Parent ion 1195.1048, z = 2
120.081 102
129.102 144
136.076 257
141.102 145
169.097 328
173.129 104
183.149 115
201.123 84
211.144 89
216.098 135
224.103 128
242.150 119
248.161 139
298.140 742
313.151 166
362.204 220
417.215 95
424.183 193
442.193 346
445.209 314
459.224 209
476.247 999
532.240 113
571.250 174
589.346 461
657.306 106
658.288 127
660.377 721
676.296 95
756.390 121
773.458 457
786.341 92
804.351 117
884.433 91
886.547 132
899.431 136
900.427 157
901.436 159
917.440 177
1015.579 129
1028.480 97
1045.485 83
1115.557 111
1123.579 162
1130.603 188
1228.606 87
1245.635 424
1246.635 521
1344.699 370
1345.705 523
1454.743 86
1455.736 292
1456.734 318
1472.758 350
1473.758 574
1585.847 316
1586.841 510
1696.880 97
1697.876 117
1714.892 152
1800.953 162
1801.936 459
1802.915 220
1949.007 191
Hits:
1. GSPAEFSQLQVDDEILAINNTK, probability 80%
2. GSPAEFSQLQVDDEIIAINNTK, probability 20%
Neutral mass: 2388.195 Da
Labelled peaks (first sequence):
| m/z | ion |
|---|---|
| 120.081 | Imm-F |
| 129.102 | y1-H2O |
| 141.102 | PA-CO internal |
| 169.097 | PA internal |
| 216.098 | SQ internal |
| 224.103 | b3-H2O |
| 242.150 | QL internal |
| 248.161 | y2 |
| 298.140 | PAE internal |
| 313.151 | b4 |
| 362.204 | y3 |
| 424.183 | b5-H2O |
| 442.193 | b5 |
| 445.209 | PAEF internal |
| 459.224 | y4-NH3 |
| 476.247 | y4 |
| 532.240 | PAEFS internal |
| 571.250 | b6-H2O |
| 658.288 | b7-H2O |
| 660.377 | y6 |
| 676.296 | b7 |
| 773.458 | y7 |
| 786.341 | b8-H2O |
| 804.351 | b8 |
| 886.547 | y8 |
| 899.431 | b9-H2O |
| 900.427 | b9-H2O isotope |
| 901.436 | b9-H2O 2nd isotope |
| 917.440 | b9 |
| 1015.579 | y9 |
| 1028.480 | b10-NH3 |
| 1045.485 | b10 |
| 1130.603 | y10 |
| 1228.606 | y11-NH3 |
| 1245.635 | y11 |
| 1246.635 | y11 isotope |
| 1344.699 | y12 |
| 1345.705 | y12 isotope |
| 1454.743 | y13-H2O |
| 1455.736 | y13-NH3 |
| 1456.734 | y13-NH3 isotope |
| 1472.758 | y13 |
| 1473.758 | y13 isotope |
| 1585.847 | y14 |
| 1586.841 | y14 isotope |
| 1696.880 | y15-NH3 |
| 1697.876 | y15-NH3 isotope |
| 1800.953 | y16 |

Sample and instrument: Sample details: strain: H9c2. Proteins were cut into peptides with trypsin. Fragmentation was done with HCD.